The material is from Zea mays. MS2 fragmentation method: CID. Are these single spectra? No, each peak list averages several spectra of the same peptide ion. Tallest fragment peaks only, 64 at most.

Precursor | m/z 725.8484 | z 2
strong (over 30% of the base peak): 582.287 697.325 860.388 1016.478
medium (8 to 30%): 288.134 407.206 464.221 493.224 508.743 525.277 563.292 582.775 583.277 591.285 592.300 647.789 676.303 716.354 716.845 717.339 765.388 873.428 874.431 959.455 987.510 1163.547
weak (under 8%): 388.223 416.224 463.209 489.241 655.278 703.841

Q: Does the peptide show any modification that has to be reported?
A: None to report.

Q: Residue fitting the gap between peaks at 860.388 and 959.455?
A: The distance between the peaks is 99.067, which fits the residue mass of valine (V), 99.068.

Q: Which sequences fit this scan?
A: VGMFGVYDGHGGVR - 99%

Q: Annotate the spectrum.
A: 288.134 -> b3, 388.223 -> y4, 508.743 -> y10^2, 525.277 -> y5, 563.292 -> a6, 591.285 -> b6, 647.789 -> y12^2, 676.303 -> y13^2, 697.325 -> y7, 716.845 -> p-18^2, 717.339 -> p-18^2+i, 860.388 -> y8, 959.455 -> y9, 1016.478 -> y10, 1163.547 -> y11

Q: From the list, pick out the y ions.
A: y4, y5, y7, y8, y9, y10, y11, y12 and y13.

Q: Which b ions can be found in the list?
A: b3 and b6.

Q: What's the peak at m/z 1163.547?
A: The identity of the m/z 1163.547 peak is y11: the last 11 residues (FGVYDGHGGVR), charge 1+.